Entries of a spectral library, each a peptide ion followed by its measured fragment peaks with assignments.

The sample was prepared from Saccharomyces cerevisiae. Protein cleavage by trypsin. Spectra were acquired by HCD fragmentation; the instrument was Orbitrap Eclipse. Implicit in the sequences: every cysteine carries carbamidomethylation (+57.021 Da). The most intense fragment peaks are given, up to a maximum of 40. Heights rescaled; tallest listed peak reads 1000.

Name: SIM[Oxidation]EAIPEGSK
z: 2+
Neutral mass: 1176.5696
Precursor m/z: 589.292
1. 173.128 : 581 [a2]
2. 181.635 : 177
3. 183.112 : 37 [b2-H2O]
4. 201.123 : 208 [b2]
5. 223.154 : 44
6. 259.076 : 43 [int M[Oxidation]E-H2O]
7. 277.085 : 170 [int M[Oxidation]E]
8. 289.121 : 53
9. 291.166 : 116 [y3]
10. 348.121 : 179 [int M[Oxidation]EA]
11. 348.162 : 83 [b3]
12. 372.154 : 61
13. 433.212 : 63
14. 457.234 : 268 [y9-CH4SO²⁺]
15. 461.205 : 97 [int IM[Oxidation]EA]
16. 471.225 : 71
17. 477.201 : 50 [b4]
18. 489.233 : 256 [y9²⁺]
19. 499.253 : 78 [y5-H2O]
20. 517.260 : 1000 [y5]
21. 530.235 : 58
22. 548.238 : 65 [b5]
23. 557.291 : 117 [parent-CH4SO²⁺]
24. 622.327 : 46
25. 630.344 : 246 [y6]
26. 701.379 : 286 [y7]
27. 806.448 : 53
28. 830.422 : 339 [y8]
29. 913.454 : 139 [y9-CH4SO]
30. 934.515 : 45
31. 948.444 : 55
32. 977.459 : 376 [y9]
Certainty: near certain, 99%

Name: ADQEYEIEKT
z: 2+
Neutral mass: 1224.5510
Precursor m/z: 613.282
1. 159.076 : 236 [a2]
2. 187.071 : 434 [b2]
3. 201.123 : 865
4. 229.117 : 191
5. 240.134 : 571 [int EK-H2O]
6. 244.092 : 225 [int DQ]
7. 248.160 : 679 [y2]
8. 258.108 : 198 [int QE]
9. 258.144 : 177 [int EK]
10. 293.113 : 271 [int EY]
11. 315.129 : 330 [b3]
12. 359.192 : 251 [y3-H2O]
13. 377.202 : 383 [y3]
14. 404.145 : 201 [int EYE-H2O]
15. 422.156 : 161 [int EYE]
16. 433.240 : 132
17. 444.171 : 267 [b4]
18. 490.286 : 464 [y4]
19. 511.245 : 468 [y8-H2O²⁺]
20. 513.773 : 431
21. 533.187 : 222
22. 535.239 : 202 [int EYEI]
23. 601.318 : 161 [y5-H2O]
24. 619.327 : 369 [y5]
25. 633.319 : 138
26. 646.274 : 124
27. 672.385 : 171
28. 736.275 : 146 [b6]
29. 748.346 : 260
30. 782.391 : 962 [y6]
31. 801.428 : 138
32. 835.380 : 749
33. 893.421 : 205 [y7-H2O]
34. 911.433 : 719 [y7]
35. 964.448 : 207
36. 998.439 : 1000
37. 1022.466 : 428 [y8-NH3]
38. 1026.543 : 123
39. 1039.490 : 278 [y8]
40. 1154.517 : 126 [y9]
Certainty: near certain, 99%

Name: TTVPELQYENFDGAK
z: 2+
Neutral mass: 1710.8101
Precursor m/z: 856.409
1. 151.666 : 43
2. 162.641 : 49
3. 162.657 : 52
4. 181.634 : 251
5. 185.091 : 437 [b2-H2O]
6. 199.106 : 150 [int PE-CO]
7. 203.102 : 192 [b2]
8. 227.102 : 335 [int PE]
9. 275.170 : 153 [y3]
10. 284.159 : 314 [b3-H2O]
11. 340.185 : 199 [int PEL]
12. 468.246 : 154 [int PELQ]
13. 537.262 : 70 [y5]
14. 556.989 : 56
15. 641.002 : 62
16. 651.312 : 114 [y6]
17. 697.319 : 122 [y12-NH3²⁺]
18. 703.130 : 60
19. 705.829 : 1000 [y12²⁺]
20. 705.956 : 88
21. 755.362 : 92 [y13²⁺]
22. 755.861 : 135 [y13²⁺ 13C]
23. 780.348 : 225 [y7]
24. 781.339 : 70
25. 943.414 : 456 [y8]
26. 1046.514 : 166
27. 1053.468 : 90 [y9-H2O]
28. 1054.445 : 166 [y9-NH3]
29. 1071.470 : 325 [y9]
30. 1136.493 : 120
31. 1184.555 : 354 [y10]
32. 1313.595 : 136 [y11]
33. 1410.649 : 988 [y12]
Certainty: near certain, 99%